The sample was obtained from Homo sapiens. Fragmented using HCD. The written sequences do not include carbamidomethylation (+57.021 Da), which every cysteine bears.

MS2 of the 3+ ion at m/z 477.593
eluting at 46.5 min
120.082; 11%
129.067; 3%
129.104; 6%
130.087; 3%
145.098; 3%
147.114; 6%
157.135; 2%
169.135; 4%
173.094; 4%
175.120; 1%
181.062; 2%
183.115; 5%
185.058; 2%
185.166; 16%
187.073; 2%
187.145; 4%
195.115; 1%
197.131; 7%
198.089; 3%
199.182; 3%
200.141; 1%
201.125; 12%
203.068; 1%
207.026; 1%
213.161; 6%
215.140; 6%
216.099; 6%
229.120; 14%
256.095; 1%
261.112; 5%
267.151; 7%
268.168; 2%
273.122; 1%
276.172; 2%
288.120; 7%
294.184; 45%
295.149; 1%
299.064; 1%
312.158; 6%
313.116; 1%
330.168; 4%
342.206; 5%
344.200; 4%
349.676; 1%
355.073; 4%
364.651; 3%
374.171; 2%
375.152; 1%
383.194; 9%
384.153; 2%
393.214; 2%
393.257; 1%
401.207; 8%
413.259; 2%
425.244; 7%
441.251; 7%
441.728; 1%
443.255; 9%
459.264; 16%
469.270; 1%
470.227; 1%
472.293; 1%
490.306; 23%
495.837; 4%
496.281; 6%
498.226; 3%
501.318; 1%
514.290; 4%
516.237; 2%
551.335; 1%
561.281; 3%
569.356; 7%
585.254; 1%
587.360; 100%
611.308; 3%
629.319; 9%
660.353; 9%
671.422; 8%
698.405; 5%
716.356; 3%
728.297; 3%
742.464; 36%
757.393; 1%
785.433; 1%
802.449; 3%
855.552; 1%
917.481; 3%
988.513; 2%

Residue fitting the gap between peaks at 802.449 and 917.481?
The match is aspartate (D): gap 115.032, residue mass 115.027.

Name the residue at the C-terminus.
K, lysine.

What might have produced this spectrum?
LDLTADSQPPVFK
Estimated probability: 99%
Alternatives: -

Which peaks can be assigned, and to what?
immonium F	120.082
y1-H2O+	129.104
y1-NH3+	130.087
internal-TA-CO	145.098
y1+	147.114
internal-TA	173.094
internal-DS-H2O	185.058
internal-AD	187.073
internal-LT-CO	187.145
internal-PP	195.115
y3++	197.131
internal-SQ-H2O	198.089
a2+	201.125
internal-DS	203.068
internal-LT	215.140
internal-SQ	216.099
b2+	229.120
y2-H2O+	276.172
internal-TAD	288.120
y2+	294.184
internal-DLT-H2O	312.158
internal-DLT	330.168
b3+	342.206
internal-PVF	344.200
internal-TADS	375.152
y7-NH3++	393.214
y3+	393.257
internal-DLTA	401.207
b4-H2O+	425.244
internal-PPVF	441.251
b4+	443.255
y4-H2O+	472.293
y4+	490.306
b5-H2O+	496.281
b5+	514.290
y5+	587.360
b6-H2O+	611.308
b6+	629.319
b7+	716.356
y7-NH3+	785.433
y7+	802.449
y8+	917.481
y9+	988.513

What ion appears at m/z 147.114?
The ion y1+ gives the peak at m/z 147.114; it corresponds to the last residue (K), charge 1+.

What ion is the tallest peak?
For m/z 587.360, the assignment is y5+: the last 5 residues (PPVFK), charge 1+.

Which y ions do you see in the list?
y1, y2, y3, y4, y5, y7, y8 and y9.

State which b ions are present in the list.
b2, b3, b4, b5, b6 and b7.